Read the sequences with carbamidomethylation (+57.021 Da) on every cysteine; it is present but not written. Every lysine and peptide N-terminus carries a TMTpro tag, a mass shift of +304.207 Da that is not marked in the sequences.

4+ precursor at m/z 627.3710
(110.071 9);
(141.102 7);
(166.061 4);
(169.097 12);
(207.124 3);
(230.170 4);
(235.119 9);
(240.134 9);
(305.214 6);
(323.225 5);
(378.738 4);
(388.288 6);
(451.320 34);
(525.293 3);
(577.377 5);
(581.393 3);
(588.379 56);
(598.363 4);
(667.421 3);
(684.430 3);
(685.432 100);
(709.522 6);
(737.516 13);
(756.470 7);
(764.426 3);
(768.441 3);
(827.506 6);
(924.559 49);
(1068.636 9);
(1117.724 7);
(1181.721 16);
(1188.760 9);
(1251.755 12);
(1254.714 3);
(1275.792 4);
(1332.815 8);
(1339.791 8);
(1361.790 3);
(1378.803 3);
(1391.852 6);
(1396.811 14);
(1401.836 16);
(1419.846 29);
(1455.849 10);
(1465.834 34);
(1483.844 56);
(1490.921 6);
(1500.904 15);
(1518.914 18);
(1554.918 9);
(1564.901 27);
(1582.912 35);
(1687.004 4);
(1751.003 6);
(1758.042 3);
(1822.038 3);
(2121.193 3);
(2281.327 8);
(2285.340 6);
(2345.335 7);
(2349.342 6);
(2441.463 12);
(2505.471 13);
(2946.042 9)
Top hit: KPM[Oxidation]SLASGSVPAAPHK - 99%
Monoisotopic mass: 2505.4559 Da; Matched intensity: 80%; Bonds covered: 13 of 15; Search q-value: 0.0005; From protein: Microtubule-associated protein 4 (Map4, Q5M7W5); Position in protein: 711-726; Organism: Rattus norvegicus; Precursor neutral mass: 2505.455 Da
Peak labels:
(110.071 9) "immonium H";
(141.102 7) "internal PA-CO";
(166.061 4) "?";
(169.097 12) "internal PA";
(207.124 3) "internal PH-CO";
(230.170 4) "?";
(235.119 9) "internal PH";
(240.134 9) "internal PAA";
(305.214 6) "tag ion";
(323.225 5) "?";
(378.738 4) "y4++";
(388.288 6) "?";
(451.320 34) "y1";
(525.293 3) "?";
(577.377 5) "?";
(581.393 3) "?";
(588.379 56) "y2";
(598.363 4) "?";
(667.421 3) "y3-H2O";
(684.430 3) "?";
(685.432 100) "y3";
(709.522 6) "a1";
(737.516 13) "b1";
(756.470 7) "y4";
(764.426 3) "?";
(768.441 3) "?";
(827.506 6) "y5";
(924.559 49) "y6";
(1068.636 9) "b4";
(1117.724 7) "b5-CH4SO";
(1181.721 16) "b5";
(1188.760 9) "b6-CH4SO";
(1251.755 12) "?";
(1254.714 3) "y10";
(1275.792 4) "b7-CH4SO";
(1332.815 8) "b8-CH4SO";
(1339.791 8) "b7";
(1361.790 3) "?";
(1378.803 3) "b8-H2O";
(1391.852 6) "?";
(1396.811 14) "b8";
(1401.836 16) "?";
(1419.846 29) "b9-CH4SO";
(1455.849 10) "a9";
(1465.834 34) "b9-H2O";
(1483.844 56) "b9";
(1490.921 6) "?";
(1500.904 15) "?";
(1518.914 18) "b10-CH4SO";
(1554.918 9) "a10";
(1564.901 27) "b10-H2O";
(1582.912 35) "b10";
(1687.004 4) "b12-CH4SO";
(1751.003 6) "b12";
(1758.042 3) "b13-CH4SO";
(1822.038 3) "b13";
(2121.193 3) "?";
(2281.327 8) "?";
(2285.340 6) "?";
(2345.335 7) "?";
(2349.342 6) "?";
(2441.463 12) "?";
(2505.471 13) "?";
(2946.042 9) "?"

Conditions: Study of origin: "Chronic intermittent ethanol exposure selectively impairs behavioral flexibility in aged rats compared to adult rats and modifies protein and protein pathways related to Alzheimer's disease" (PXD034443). The analysed material came from Rattus norvegicus. The sample: material: hippocampus; time: aged (70 weeks old at start); tmt mix: ethanol gavage and water gavage rats; fraction: 5. Digestion of the proteins employed trypsin. Tandem mass spectra were obtained on Q Exactive HF.